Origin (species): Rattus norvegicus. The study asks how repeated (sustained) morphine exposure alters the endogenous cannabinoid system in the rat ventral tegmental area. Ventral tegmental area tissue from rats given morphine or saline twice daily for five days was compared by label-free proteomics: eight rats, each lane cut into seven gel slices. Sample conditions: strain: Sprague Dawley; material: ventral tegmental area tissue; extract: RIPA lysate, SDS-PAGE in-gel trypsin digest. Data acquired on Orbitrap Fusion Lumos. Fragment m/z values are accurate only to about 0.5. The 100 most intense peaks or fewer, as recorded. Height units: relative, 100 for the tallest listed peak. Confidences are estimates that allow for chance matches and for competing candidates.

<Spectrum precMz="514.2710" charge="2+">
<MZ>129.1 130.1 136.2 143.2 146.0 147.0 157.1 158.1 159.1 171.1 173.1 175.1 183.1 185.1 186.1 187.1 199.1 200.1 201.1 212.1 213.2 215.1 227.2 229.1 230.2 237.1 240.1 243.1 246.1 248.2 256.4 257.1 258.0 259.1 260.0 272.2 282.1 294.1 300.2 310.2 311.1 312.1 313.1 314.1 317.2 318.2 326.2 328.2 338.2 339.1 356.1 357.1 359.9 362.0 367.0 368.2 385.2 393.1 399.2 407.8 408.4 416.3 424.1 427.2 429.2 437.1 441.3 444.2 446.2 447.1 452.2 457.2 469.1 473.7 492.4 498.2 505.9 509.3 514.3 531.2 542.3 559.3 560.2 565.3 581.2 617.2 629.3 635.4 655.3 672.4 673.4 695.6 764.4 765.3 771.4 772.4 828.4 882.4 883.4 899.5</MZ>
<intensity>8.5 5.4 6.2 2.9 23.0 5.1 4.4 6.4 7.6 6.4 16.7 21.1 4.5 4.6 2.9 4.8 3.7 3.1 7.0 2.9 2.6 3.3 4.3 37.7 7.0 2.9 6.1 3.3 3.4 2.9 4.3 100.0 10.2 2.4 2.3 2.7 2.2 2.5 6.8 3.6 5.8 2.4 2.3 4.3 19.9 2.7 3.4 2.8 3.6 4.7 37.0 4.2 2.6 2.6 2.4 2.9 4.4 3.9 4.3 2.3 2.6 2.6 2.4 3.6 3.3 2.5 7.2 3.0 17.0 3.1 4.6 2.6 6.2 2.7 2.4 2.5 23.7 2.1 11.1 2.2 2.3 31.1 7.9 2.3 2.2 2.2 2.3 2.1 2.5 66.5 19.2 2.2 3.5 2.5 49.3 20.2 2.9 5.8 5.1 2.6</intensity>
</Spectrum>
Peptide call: KKQSSLT(+79.97)R, 0.90
Modifications: phosphorylation on T7; Calculated monoisotopic mass: 1026.5223 Da; Explained intensity: 52%; Protein match: Kit ligand (Kitlg, P21581); Residues: 239-246; Protein's organism: Rattus norvegicus; Stretches of unproven order: none
Annotation:
mz,ion
175.1,y1 +R
356.1,y2 +T(+79.97)
469.1,y3 +L
771.4,y6 +QSS
899.5,y7 +K
257.1,b2 +KK
385.2,b3 +Q
559.3,b5 +SS
672.4,b6 +L
157.1,y1-H2O
158.1,y1-NH3
339.1,y2-NH3
452.2,y3-NH3
882.4,y7-NH3
240.1,b2-NH3
368.2,b3-NH3
542.3,b5-NH3
229.1,a2
357.1,y2 13C
560.2,b5 13C
772.4,y6 13C